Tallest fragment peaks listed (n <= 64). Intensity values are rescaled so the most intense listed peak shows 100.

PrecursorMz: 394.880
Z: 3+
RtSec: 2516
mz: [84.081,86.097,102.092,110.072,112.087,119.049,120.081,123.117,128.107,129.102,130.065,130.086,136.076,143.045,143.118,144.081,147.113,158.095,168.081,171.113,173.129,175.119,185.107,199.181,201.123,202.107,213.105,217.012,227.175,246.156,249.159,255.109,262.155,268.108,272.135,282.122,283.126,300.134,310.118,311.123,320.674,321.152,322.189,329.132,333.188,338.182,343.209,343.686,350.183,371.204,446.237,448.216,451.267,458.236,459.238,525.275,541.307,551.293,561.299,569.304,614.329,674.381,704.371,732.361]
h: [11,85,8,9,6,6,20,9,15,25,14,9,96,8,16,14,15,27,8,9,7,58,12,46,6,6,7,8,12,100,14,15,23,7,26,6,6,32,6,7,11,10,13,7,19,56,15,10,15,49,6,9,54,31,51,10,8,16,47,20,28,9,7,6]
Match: DRVPTYLYR [99%]
Formula: C54H83N15O15 | Calculated monoisotopic mass: 1181.6193 Da | Measured neutral mass: 1181.618 Da
Matched peaks: imm. L/I (86.097), imm. R-NH3 (112.087), imm. Y (136.076), y(1)-NH3 (158.095), y(1) (175.119), b(2)-NH3 (255.109), b(2) (272.135), y(2)-NH3 (321.152), y(2) (338.182), a(3) (343.209), b(3) (371.204), y(3) (451.267), a(5) (541.307), b(5)-H2O (551.293), b(5) (569.304), y(4) (614.329), a(6) (704.371), b(6) (732.361)

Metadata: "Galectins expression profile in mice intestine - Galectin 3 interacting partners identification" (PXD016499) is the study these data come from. The sample under study is from Mus musculus. Sample details: strain: C57BL/6; material: jejunum enterocytes. The protease used was trypsin. Fragmentation used: HCD.